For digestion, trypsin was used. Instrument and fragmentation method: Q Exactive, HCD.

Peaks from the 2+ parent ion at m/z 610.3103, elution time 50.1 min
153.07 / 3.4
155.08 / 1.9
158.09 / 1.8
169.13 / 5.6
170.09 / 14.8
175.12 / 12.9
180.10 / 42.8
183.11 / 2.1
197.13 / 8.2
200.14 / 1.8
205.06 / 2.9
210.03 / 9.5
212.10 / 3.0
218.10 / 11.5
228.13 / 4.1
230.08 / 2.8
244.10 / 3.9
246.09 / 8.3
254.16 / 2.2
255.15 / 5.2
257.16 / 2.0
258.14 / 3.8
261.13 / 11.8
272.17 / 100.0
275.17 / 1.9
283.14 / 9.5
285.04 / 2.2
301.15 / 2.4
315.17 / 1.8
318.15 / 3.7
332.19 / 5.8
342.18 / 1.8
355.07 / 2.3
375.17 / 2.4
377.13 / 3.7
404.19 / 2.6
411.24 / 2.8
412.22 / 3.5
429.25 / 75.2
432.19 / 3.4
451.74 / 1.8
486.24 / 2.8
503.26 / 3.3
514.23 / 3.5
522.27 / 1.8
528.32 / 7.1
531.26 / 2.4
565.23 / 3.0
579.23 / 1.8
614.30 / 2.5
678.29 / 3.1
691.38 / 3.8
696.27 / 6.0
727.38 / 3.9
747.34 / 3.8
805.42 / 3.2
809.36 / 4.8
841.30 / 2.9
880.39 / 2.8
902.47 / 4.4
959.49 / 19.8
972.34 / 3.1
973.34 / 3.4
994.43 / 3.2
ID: IM(ox)GPNYVPGQK
Assignment confidence: near certain
Calculated mass: 1218.6067 Da; Share of listed intensity explained: 37%; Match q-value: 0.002; Precursor neutral mass: 1218.606 Da; Order not shown by the fragments: I1-M2, Q10-K11
Assigned peaks:
153.07 / 3.4 = unassigned
155.08 / 1.9 = unassigned
158.09 / 1.8 = unassigned
169.13 / 5.6 = unassigned
170.09 / 14.8 = unassigned
175.12 / 12.9 = unassigned
180.10 / 42.8 = unassigned
183.11 / 2.1 = unassigned
197.13 / 8.2 = b2-CH4SO
200.14 / 1.8 = unassigned
205.06 / 2.9 = unassigned
210.03 / 9.5 = unassigned
212.10 / 3.0 = unassigned
218.10 / 11.5 = unassigned
228.13 / 4.1 = unassigned
230.08 / 2.8 = unassigned
244.10 / 3.9 = unassigned
246.09 / 8.3 = unassigned
254.16 / 2.2 = unassigned
255.15 / 5.2 = unassigned
257.16 / 2.0 = y2-H2O
258.14 / 3.8 = y2-NH3
261.13 / 11.8 = b2
272.17 / 100.0 = unassigned
275.17 / 1.9 = y2
283.14 / 9.5 = internal PGQ
285.04 / 2.2 = unassigned
301.15 / 2.4 = unassigned
315.17 / 1.8 = y3-NH3
318.15 / 3.7 = b3
332.19 / 5.8 = y3
342.18 / 1.8 = unassigned
355.07 / 2.3 = unassigned
375.17 / 2.4 = internal PNY
377.13 / 3.7 = unassigned
404.19 / 2.6 = unassigned
411.24 / 2.8 = y4-H2O
412.22 / 3.5 = y4-NH3
429.25 / 75.2 = y4
432.19 / 3.4 = internal GPNY
451.74 / 1.8 = y8²⁺
486.24 / 2.8 = unassigned
503.26 / 3.3 = unassigned
514.23 / 3.5 = unassigned
522.27 / 1.8 = unassigned
528.32 / 7.1 = y5
531.26 / 2.4 = unassigned
565.23 / 3.0 = unassigned
579.23 / 1.8 = unassigned
614.30 / 2.5 = unassigned
678.29 / 3.1 = unassigned
691.38 / 3.8 = y6
696.27 / 6.0 = unassigned
727.38 / 3.9 = b7-CH4SO
747.34 / 3.8 = unassigned
805.42 / 3.2 = y7
809.36 / 4.8 = unassigned
841.30 / 2.9 = unassigned
880.39 / 2.8 = unassigned
902.47 / 4.4 = y8
959.49 / 19.8 = y9
972.34 / 3.1 = unassigned
973.34 / 3.4 = unassigned
994.43 / 3.2 = unassigned